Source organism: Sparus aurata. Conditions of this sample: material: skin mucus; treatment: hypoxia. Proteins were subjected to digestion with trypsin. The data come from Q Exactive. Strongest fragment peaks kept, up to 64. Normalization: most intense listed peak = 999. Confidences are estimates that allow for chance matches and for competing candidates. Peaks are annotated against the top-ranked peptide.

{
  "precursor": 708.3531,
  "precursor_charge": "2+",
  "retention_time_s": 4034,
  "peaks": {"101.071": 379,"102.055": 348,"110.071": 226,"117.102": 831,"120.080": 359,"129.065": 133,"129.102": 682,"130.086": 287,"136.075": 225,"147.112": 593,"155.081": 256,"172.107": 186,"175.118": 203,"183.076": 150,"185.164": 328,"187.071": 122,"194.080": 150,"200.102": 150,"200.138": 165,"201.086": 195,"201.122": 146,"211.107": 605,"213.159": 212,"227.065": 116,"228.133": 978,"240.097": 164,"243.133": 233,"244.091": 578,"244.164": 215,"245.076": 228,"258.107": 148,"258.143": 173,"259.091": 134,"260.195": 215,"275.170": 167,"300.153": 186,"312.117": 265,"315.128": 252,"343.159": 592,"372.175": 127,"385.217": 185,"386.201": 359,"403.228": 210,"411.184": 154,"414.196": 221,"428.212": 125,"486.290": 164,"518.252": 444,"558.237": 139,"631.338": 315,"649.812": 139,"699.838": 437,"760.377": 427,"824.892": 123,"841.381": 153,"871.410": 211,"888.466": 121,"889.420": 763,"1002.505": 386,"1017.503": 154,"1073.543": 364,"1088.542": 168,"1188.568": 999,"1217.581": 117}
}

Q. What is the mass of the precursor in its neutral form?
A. The expression (m/z − 1.00728) × 2 evaluates to 1414.692 Da.

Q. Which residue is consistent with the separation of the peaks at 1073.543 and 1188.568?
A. The separation is 115.025, consistent with aspartate (D) at residue mass 115.027.

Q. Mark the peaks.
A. 1188.57 -> y10+, 228.13 -> b2+, 889.42 -> y7+, 129.10 -> y1-H2O+, 211.11 -> b2-NH3+, 147.11 -> y1+, 343.16 -> b3+, 244.09 -> internal QD, 518.25 -> y4+, 699.84 -> precursor-NH3++, 760.38 -> y6+, 1002.51 -> y8+, 101.07 -> imm Q, 1073.54 -> y9+, 386.20 -> y3-NH3+, 102.06 -> imm E, 631.34 -> y5+, 130.09 -> y1-NH3+, 315.13 -> internal QDA, 243.13 -> internal LE, 414.20 -> b4+, 871.41 -> y7-H2O+, 403.23 -> y3+, 300.15 -> internal DAL, 385.22 -> y3-H2O+, 258.14 -> y2-NH3+, 275.17 -> y2+, 200.14 -> a2+, 649.81 -> y11-H2O++, 259.09 -> internal EE, 372.18 -> internal LEE, 428.21 -> internal QDAL, 187.07 -> internal DA

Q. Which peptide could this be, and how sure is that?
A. VQDALEELDQQK
Reliability: 99%

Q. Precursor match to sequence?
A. Against the calculated m/z of 708.3543, the error is -1.7 ppm.

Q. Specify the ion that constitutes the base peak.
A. m/z 1188.568 = y10+; the last 10 residues (DALEELDQQK), charge 1+.

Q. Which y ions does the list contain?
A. y1, y2, y3, y4, y5, y6, y7, y8, y9 and y10.

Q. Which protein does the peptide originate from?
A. Epidermal growth factor receptor pathway substrate 15 (EPS15, A0A671VFY9), residues 447 to 458.